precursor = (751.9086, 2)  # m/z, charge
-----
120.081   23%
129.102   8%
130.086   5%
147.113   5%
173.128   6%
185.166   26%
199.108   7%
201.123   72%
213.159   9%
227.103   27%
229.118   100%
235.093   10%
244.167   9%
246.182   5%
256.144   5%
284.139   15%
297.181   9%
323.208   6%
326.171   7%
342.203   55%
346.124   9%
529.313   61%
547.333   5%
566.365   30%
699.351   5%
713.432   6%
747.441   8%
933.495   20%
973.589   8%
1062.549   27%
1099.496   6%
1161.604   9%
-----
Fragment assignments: y1-H2O = 129.102; y1-NH3 = 130.086; y1 = 147.113; internal-LV-CO = 185.166; a2 = 201.123; internal-LV = 213.159; b2 = 229.118; y2 = 246.182; b3 = 342.203; y4-H2O = 529.313; y6 = 747.441; y8 = 933.495; y9 = 1062.549; y10 = 1161.604
Match: DILVEADSLW(ox)VVK
Confidence in the match: 70%
Observed mass: 1501.803 Da

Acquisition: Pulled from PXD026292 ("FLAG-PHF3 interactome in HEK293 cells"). The sample analysed here came from Homo sapiens. The sample: strain: HEK293T; material: cells (anti-FLAG immunoprecipitate); treatment: empty vector control; time: 48 h after transfection; extract: glycine eluate, trypsin digest. Peptides were generated by digestion with trypsin. The mass spectrometer used was Q Exactive, with HCD as the fragmentation method.